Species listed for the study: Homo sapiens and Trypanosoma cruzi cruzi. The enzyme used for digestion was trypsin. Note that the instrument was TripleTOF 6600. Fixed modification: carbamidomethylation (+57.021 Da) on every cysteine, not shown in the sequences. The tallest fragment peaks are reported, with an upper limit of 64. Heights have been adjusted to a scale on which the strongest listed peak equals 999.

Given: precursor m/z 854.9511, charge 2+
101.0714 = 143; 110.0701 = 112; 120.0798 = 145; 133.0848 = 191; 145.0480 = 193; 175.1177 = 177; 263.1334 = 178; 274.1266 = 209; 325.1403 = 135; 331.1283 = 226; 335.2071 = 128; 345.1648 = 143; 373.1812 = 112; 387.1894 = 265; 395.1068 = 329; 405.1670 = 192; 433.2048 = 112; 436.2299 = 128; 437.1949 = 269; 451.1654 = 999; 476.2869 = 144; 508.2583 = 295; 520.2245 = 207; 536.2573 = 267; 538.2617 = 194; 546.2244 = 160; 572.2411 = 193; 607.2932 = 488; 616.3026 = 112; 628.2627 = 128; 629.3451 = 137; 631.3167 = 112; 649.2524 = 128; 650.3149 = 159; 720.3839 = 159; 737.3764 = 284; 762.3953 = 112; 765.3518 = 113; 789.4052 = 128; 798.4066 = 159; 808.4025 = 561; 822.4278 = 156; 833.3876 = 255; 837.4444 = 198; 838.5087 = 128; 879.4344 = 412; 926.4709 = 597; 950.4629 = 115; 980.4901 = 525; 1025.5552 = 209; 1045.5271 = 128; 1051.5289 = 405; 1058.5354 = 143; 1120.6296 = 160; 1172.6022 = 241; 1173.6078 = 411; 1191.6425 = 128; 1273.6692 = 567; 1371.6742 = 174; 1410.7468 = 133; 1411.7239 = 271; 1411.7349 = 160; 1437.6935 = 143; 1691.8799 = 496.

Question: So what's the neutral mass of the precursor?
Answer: Computed: 1707.888 Da. Method: (m/z − 1.00728) × 2.

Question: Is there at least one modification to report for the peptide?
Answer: No, there is none to report.

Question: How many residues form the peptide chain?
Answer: Residue count: 16.

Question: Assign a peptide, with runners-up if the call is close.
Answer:
1. NAIHTFVQSGSHLAAR	near certain

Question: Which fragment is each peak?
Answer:
Imm-Q	101.0714
Imm-H	110.0701
Imm-F	120.0798
y1	175.1177
b4	436.2299
b12-H2O++	631.3167
y14++	762.3953
y15-NH3++	789.4052
y8	798.4066
y9	926.4709
b9-H2O	980.4901
y10	1025.5552
y11	1172.6022
y12	1273.6692
y13	1410.7468

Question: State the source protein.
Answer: Catalase (CAT, P04040, Homo sapiens), residues 507 to 522.